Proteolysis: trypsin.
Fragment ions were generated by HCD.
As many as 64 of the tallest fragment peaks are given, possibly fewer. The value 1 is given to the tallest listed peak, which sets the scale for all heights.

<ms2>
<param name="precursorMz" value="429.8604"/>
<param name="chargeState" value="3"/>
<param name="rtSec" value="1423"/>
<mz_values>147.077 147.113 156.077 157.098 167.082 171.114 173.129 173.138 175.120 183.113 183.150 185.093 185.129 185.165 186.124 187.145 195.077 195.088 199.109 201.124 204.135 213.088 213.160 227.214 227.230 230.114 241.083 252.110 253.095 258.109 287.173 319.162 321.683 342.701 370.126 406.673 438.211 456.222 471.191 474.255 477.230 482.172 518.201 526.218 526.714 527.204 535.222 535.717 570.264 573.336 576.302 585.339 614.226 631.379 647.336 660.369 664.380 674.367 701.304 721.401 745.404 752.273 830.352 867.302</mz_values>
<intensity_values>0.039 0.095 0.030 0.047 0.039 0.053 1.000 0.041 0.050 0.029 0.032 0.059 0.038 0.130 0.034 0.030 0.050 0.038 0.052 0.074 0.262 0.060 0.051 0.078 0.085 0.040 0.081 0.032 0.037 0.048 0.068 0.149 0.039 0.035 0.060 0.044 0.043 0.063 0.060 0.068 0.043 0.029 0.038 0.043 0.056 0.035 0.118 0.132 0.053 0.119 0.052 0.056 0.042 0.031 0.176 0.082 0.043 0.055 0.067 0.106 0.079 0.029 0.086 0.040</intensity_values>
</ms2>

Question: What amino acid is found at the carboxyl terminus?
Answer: Lysine (K)

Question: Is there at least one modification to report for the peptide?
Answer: Yes, it is modified: deamidation on N9.

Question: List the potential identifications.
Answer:
  SLQEEMNHN[Deamidated]GK [99%]

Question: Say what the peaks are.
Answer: y1 147.113, y2 204.135, y3 319.162, y4 456.222, y5 570.264, y6 701.304, y7 830.352, b2 201.124, y2-18 186.124, y4-18 438.211, y7-18^2 406.673, y8-18^2 471.191, y9-18^2 535.222, y9-17^2 535.717, b2-18 183.113, a2 173.129, int. QE-28 230.114, int. NH 252.110, int. HN[Deamidated] 253.095, int. QE 258.109

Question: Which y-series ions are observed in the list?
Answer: y1, y2, y3, y4, y5, y6 and y7.